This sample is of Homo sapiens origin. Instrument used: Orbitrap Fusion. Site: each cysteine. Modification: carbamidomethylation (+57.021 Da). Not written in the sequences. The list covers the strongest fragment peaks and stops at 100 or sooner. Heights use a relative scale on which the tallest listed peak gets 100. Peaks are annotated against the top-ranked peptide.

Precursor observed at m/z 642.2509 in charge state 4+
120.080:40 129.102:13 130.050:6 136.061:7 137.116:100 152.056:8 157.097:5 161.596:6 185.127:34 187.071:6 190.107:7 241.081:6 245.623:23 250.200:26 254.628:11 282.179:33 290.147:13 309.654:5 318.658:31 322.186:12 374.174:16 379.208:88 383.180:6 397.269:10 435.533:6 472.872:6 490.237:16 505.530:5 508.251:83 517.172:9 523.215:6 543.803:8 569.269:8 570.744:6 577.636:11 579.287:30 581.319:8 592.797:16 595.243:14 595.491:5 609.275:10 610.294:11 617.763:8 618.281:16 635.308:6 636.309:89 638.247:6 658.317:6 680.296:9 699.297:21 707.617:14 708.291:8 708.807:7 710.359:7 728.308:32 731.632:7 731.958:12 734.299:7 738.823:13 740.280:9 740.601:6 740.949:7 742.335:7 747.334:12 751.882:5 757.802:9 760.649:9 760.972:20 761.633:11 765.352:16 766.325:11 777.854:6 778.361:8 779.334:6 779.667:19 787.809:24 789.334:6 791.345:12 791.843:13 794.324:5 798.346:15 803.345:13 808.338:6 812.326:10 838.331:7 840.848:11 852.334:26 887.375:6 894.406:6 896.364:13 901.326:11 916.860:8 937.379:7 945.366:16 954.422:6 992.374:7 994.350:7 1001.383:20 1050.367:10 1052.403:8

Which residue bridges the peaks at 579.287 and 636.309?
A difference of 57.022 is observed; it matches glycine (G), residue mass 57.021.

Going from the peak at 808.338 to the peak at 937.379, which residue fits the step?
gap=129.041; residue=glutamate (E); residue mass=129.043

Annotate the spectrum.
185.13: y(1) +R[Label:13C(6)15N(4)]
322.19: y(2) +H
161.60: y(2)^2
379.21: y(3) +G
190.11: y(3)^2
508.25: y(4) +E
254.63: y(4)^2
579.29: y(5) +A
290.15: y(5)^2
636.31: y(6) +G
318.66: y(6)^2
765.35: y(7) +E
383.18: y(7)^2
505.53: y(13)^3
250.20: b(2) +LK[Label:13C(6)15N(2)]
397.27: b(3) +F
808.34: b(6) +S[Phospho]DE
937.38: b(7) +E
1052.40: b(8) +D
901.33: b(14)^2
994.35: b(16)^2 +EG
490.24: y(4)-18
245.62: y(4)-18^2
309.65: y(6)-18^2
747.33: y(7)-18
374.17: y(7)-18^2
680.30: y(12)-98^2
708.81: y(13)-98^2
581.32: b(5)-98
710.36: b(6)-98
954.42: b(8)-98
787.81: b(13)-98^2
852.33: b(14)-98^2
916.86: b(15)-98^2
945.37: b(16)-98^2
187.07: int(EG)
120.08: imm F

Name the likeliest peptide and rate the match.
LK[Label:13C(6)15N(2)]FS[Phospho]DEEDGR[Label:13C(6)15N(4)]DS[Phospho]DEEGAEGHR[Label:13C(6)15N(4)]
Confidence: high
Other possibilities: none in contention

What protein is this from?
Protein PRRC2A (PRRC2A, P48634), residues 339 to 359.

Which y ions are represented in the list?
y1, y2, y3, y4, y5, y6, y7 and y13.